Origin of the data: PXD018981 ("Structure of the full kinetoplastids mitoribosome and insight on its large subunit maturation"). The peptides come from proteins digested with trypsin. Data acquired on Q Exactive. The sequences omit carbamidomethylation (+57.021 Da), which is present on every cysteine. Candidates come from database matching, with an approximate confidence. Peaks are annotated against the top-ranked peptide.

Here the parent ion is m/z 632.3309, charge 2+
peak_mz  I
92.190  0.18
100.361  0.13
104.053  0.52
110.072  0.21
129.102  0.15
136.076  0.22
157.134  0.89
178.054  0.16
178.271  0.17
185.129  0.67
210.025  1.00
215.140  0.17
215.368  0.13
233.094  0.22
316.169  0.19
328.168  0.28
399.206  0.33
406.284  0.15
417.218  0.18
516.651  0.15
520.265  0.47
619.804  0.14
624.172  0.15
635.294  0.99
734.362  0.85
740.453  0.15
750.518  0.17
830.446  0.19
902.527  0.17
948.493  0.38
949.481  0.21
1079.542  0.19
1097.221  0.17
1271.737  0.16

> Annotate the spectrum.
- y4, 520.265
- y5 +N[+0.9840], 635.294
- y6 +V, 734.362
- y8 +TL, 948.493
- y9 +M, 1079.542
- b2 +AL, 185.129
- b3 +M, 316.169
- b4 +T, 417.218
- b4-H2O, 399.206
- a2, 157.134
- TL internal, 215.140
- MT internal, 233.094
- M immonium, 104.053

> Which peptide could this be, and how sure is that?
ALMTLVN[+0.9840]GKCR
Probability: 0.99